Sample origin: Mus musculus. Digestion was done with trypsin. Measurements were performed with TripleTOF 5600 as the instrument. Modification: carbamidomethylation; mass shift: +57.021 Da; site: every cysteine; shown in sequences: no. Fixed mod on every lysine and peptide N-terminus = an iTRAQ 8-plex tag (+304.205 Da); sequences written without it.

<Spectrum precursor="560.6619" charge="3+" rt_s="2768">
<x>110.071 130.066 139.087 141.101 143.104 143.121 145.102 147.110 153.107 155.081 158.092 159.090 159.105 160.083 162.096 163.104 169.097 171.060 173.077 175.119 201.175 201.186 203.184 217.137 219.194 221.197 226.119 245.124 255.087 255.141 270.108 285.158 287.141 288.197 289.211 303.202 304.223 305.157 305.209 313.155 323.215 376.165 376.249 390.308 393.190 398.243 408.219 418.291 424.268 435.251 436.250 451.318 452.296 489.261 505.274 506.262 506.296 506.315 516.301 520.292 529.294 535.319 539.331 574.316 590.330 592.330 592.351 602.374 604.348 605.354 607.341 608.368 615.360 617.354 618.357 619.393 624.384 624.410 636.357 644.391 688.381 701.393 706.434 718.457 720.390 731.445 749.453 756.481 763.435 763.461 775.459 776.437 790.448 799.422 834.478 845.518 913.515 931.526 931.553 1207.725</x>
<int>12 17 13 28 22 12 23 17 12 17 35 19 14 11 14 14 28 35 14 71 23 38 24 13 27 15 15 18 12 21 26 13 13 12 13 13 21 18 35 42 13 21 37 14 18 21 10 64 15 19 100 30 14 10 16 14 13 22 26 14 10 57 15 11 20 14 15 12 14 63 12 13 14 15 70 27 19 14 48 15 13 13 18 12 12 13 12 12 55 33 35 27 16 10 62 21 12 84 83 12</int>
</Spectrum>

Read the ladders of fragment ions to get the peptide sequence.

With m/z 560.6619 and charge 3+, the precursor has a neutral mass of 1678.964 Da.

y-ion ladder, read starting at the C-terminus, from H2O plus a proton (19.018):
y1 175.119: +156.101 = R
y? 506.315: +331.196 = an unread stretch
y? 619.393: +113.078 = L/I
y? 706.434: +87.041 = S
y? 834.478: +128.044 = possibly Q, or A + G
y? 931.526: +97.048 = P
Interval from the last y ion to the full peptide (MH+): 748.45 = an unread stretch

b fragments, read from the N-terminus, starting with one proton (1.007):
b1 436.250: +435.243 = M with the terminal +304.21
b2 535.319: +99.069 = V
b3 636.357: +101.038 = T
b4 749.453: +113.096 = L/I

What the steps support is MVTLP<128.044>SL<331.196>R; they leave the rest open. L is written for L/I.

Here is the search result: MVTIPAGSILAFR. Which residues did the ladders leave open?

- AG: calculated 128.059, observed 128.044
- LAF: calculated 331.190, observed 331.196
Peptide mass: 1678.975 Da (calculated).

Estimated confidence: very strong
Assignments: 158.09 -> y1-NH3 | 175.12 -> y1 | 226.12 -> internal PAG | 305.16 -> y2-NH3 | 305.21 -> intact tag | 436.25 -> b1 | 506.32 -> y4 | 535.32 -> b2 | 602.37 -> y5-NH3 | 608.37 -> a3 | 618.36 -> b3-H2O | 619.39 -> y5 | 636.36 -> b3 | 706.43 -> y6 | 731.45 -> b4-H2O | 749.45 -> b4 | 763.44 -> y7 | 834.48 -> y8 | 913.52 -> y9-H2O | 931.53 -> y9